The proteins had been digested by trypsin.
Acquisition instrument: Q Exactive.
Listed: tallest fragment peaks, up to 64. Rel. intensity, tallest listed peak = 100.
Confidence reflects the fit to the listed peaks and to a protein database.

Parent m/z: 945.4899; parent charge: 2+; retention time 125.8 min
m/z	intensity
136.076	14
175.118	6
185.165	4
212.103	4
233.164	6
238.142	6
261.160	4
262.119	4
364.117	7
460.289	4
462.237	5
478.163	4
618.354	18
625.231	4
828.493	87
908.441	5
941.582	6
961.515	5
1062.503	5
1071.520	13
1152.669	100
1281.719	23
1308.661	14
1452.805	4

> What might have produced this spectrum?
IFNSM[+15.9949]EPNLPIGTTLAR - confident, 99%

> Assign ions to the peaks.
175.118 -> y1, 212.103 -> internal PN, 233.164 -> a2, 261.160 -> b2, 262.119 -> internal FN, 364.117 -> internal SM[+15.9949]E, 460.289 -> y4, 462.237 -> b4, 478.163 -> internal NSM[+15.9949]E, 618.354 -> y6, 828.493 -> y8, 941.582 -> y9, 1062.503 -> b9, 1152.669 -> y11, 1281.719 -> y12

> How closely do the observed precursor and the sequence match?
Taking 945.4931 as the calculated m/z, the error equals -3.4 ppm.